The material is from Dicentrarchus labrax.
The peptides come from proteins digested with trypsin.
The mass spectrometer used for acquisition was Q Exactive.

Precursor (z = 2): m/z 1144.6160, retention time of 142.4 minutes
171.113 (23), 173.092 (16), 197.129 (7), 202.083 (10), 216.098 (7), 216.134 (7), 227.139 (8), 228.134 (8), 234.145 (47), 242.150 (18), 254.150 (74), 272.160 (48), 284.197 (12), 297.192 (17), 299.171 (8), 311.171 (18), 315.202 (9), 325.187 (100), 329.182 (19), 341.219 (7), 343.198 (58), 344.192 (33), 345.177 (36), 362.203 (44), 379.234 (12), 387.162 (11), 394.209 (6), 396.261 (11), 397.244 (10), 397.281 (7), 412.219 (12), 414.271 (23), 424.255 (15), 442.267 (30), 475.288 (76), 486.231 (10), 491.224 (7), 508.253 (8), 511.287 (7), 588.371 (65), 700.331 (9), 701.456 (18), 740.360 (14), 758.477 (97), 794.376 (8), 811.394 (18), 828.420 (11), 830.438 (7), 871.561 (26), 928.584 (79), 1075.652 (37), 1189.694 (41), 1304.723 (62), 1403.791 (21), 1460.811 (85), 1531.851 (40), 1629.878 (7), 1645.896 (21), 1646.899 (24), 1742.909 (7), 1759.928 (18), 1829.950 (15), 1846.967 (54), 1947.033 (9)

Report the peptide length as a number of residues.
It contains 23 residues.

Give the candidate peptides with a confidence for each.
GLTAVSNNAGVDNFGLGLLLQSK [confident, 99%]

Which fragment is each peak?
171.113 b2
173.092 int(TA)
202.083 int(SN)
216.098 int(QS)
216.134 y2-H2O
228.134 int(AGV)
234.145 y2
242.150 int(LQ)
254.150 b3-H2O
272.160 b3
284.197 int(LGL)
311.171 int(LQS-H2O)
315.202 a4
325.187 b4-H2O
329.182 int(LQS)
341.219 int(GLGL)
343.198 b4
344.192 y3-H2O
345.177 y3-NH3
362.203 y3
387.162 int(SNNA)
397.281 int(LGLL)
414.271 a5
424.255 b5-H2O
442.267 b5
475.288 y4
511.287 b6-H2O
588.371 y5
701.456 y6
740.360 b8-NH3
758.477 y7
811.394 b9-NH3
828.420 b9
871.561 y8
928.584 y9
1075.652 y10
1189.694 y11
1304.723 y12
1403.791 y13
1460.811 y14
1531.851 y15
1645.896 y16
1646.899 y16 M+1
1742.909 y17-NH3
1759.928 y17
1829.950 y18-NH3
1846.967 y18

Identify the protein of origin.
Succinyl-CoA:3-ketoacid-coenzyme A transferase (oxct1a, A0A8C4H571), residues 96 to 118.

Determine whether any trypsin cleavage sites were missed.
No site was missed.

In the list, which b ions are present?
b2, b3, b4, b5 and b9.

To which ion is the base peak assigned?
You are looking at b4-H2O at m/z 325.187, which corresponds to the first 4 residues (GLTA), charge 1+ after loss of water.